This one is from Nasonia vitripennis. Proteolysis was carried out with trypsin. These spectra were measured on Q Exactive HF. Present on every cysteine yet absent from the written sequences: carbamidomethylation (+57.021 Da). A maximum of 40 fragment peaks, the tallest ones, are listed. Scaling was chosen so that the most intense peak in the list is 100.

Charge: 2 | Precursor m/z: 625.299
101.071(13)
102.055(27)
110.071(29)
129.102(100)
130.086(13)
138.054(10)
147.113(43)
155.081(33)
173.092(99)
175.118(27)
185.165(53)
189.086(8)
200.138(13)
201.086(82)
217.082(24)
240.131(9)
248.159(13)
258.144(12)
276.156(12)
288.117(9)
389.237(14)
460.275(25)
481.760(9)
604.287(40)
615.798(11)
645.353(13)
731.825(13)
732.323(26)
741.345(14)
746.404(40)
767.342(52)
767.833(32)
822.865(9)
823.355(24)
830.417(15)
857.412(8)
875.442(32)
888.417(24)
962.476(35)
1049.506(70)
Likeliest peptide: AESSETNAALEK (confidence 99%)
Modified residues: none
Chemical formula: C50H84N14O23
Theoretical neutral mass: 1248.5834 Da
Bonds covered: 9 of 11
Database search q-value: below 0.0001
Order taken from the database: A1-E2, N7-A8
Identified fragments:
* 102.055 = imm. E
* 129.102 = y(1)-H2O+
* 130.086 = y(1)-NH3+
* 147.113 = y(1)+
* 173.092 = a(2)+
* 189.086 = ES-CO internal
* 201.086 = b(2)+
* 217.082 = ES internal
* 258.144 = y(2)-H2O+
* 276.156 = y(2)+
* 288.117 = b(3)+
* 389.237 = y(3)+
* 460.275 = y(4)+
* 645.353 = y(6)+
* 746.404 = y(7)+
* 875.442 = y(8)+
* 962.476 = y(9)+
* 1049.506 = y(10)+